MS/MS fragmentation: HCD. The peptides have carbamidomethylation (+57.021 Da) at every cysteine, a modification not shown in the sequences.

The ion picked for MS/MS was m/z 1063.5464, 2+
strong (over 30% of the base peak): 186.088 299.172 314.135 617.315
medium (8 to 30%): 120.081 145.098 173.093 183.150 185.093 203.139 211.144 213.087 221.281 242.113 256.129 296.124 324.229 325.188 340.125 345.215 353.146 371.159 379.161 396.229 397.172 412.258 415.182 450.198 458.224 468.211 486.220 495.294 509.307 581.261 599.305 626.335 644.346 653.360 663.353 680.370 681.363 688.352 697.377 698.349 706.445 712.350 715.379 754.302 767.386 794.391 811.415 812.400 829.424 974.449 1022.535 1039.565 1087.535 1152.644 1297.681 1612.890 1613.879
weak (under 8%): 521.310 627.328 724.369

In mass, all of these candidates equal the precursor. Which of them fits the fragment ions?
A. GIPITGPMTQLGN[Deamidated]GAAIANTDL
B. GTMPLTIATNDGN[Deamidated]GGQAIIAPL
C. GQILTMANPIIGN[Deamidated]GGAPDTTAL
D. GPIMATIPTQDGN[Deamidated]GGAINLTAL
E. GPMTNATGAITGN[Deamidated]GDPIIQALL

C (GQILTMANPIIGN[Deamidated]GGAPDTTAL).

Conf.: 0.99
Annotation:
ion	m/z
TA-CO internal	145.10
TA internal	173.09
PI-CO internal	183.15
PD-CO internal	185.09
b2	186.09
y2	203.14
PI internal	211.14
PD internal	213.09
PDT-H2O internal	296.12
b3	299.17
PDT internal	314.14
PII internal	324.23
NPI internal	325.19
b4	412.26
PDTT internal	415.18
PDTTA internal	486.22
b5-H2O	495.29
y6-H2O	599.31
y6	617.32
b6-H2O	626.34
b6-NH3	627.33
b6	644.35
y7	688.35
b7-H2O	697.38
b7-NH3	698.35
b7	715.38
b8-H2O	811.42
b8-NH3	812.40
b8	829.42
y11	974.45
b10-NH3	1022.54
b10	1039.57
y12	1087.54
b11	1152.64
y14	1297.68